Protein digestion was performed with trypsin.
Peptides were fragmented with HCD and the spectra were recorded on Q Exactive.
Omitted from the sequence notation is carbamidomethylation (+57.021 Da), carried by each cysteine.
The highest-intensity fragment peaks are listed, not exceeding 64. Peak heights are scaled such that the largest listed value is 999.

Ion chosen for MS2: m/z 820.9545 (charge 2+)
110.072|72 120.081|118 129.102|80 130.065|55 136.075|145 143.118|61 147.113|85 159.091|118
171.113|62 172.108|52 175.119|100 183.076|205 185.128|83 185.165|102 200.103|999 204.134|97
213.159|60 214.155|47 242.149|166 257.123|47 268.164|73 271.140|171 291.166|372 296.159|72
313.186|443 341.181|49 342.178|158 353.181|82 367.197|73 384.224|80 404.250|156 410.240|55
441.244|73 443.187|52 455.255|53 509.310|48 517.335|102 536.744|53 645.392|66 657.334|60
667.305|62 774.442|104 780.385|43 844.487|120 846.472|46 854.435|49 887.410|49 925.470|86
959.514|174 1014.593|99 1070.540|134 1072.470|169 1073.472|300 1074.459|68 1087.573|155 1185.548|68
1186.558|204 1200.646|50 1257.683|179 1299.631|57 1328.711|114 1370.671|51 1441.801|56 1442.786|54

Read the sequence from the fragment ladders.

The precursor ion (m/z 820.9545, charge 2+) has a neutral mass of 1639.894 Da.

The y ladder begins at 19.018 (water plus a proton) and is read from the C-terminus:
y1 147.113: +128.095 = K
y2 204.134: +57.021 = G
y3 291.166: +87.032 = S
y4 404.250: +113.084 = L/I
y5 517.335: +113.085 = L/I
y6 645.392: +128.057 = Q
y 959.514: +314.122 = a mass that would fit Q + W
y 1087.573: +128.059 = Q
y 1200.646: +113.073 = L/I
y 1257.683: +57.037 = G
y 1328.711: +71.028 = A
y 1441.801: +113.090 = L/I
Step from the last y ion to MH+: 199.10 = a mass that would fit A + Q

b series | from N-terminus | start H+ (1.007):
b2 200.103: +199.096 = a mass that would fit A + Q
b3 313.186: +113.083 = L/I
b4 384.224: +71.038 = A
b5 441.244: +57.020 = G

Reading, N- to C-terminus: [199.096 Da]LAGLQ[314.122 Da]QLLSGK (unresolved stretches are given as masses). Any L could be I.

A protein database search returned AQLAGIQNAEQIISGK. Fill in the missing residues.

Gap 199.096 -> AQ (199.096)
Gap 314.122 -> NAE (314.123)
Total: 1639.889 Da calculated, 1639.894 Da from the precursor.

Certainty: 99%
Peaks accounted for: 147.113 is y1; 204.134 is y2; 291.166 is y3; 404.250 is y4; 517.335 is y5; 645.392 is y6; 959.514 is y9; 1087.573 is y10; 1200.646 is y11; 1257.683 is y12; 1328.711 is y13; 1441.801 is y14; 200.103 is b2; 313.186 is b3; 384.224 is b4; 441.244 is b5; 129.102 is y1-H2O; 1070.540 is y10-NH3; 183.076 is b2-NH3; 296.159 is b3-NH3; 367.197 is b4-NH3; 172.108 is a2; 143.118 is internal-GI-CO; 171.113 is internal-GI; 185.128 is internal-LA; 214.155 is internal-QL-CO; 242.149 is internal-QL; 443.187 is internal-QNAE